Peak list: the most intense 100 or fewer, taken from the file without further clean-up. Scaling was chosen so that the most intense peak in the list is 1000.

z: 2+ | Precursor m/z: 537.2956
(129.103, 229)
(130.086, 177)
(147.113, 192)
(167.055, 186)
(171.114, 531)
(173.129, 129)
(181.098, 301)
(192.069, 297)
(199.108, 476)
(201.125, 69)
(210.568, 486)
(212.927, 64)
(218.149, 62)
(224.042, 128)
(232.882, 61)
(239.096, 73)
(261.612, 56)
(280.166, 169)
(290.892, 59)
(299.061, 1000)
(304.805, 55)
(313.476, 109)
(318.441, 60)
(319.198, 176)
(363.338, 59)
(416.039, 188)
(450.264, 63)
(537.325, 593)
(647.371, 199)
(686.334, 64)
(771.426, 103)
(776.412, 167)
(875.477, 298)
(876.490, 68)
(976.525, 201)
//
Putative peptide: PTVEGATVTAK
Posterior probability: 0.99
Theoretical neutral mass: 1072.5764 Da
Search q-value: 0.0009
Source protein: Large ribosomal subunit protein bL21 (rplU, P26908)
Species: Bacillus subtilis
Peaks accounted for: y_1-H2O = 129.103, y_1-NH3 = 130.086, y_1 = 147.113, a_2 = 171.114, b_2-H2O = 181.098, b_2 = 199.108, y_2-NH3 = 201.125, y_2 = 218.149, b_3-H2O = 280.166, y_3 = 319.198, y_7 = 647.371, y_8 = 776.412, y_9 = 875.477, y_10 = 976.525

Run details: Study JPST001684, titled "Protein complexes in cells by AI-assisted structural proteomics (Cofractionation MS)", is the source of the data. The sample analysed here came from Bacillus subtilis subsp. subtilis str. 168. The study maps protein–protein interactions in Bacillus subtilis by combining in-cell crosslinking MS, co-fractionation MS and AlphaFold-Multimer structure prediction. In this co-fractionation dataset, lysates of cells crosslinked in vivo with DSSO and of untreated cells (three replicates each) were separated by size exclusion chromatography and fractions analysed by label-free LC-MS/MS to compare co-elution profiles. Enzyme: trypsin. The data come from Q Exactive.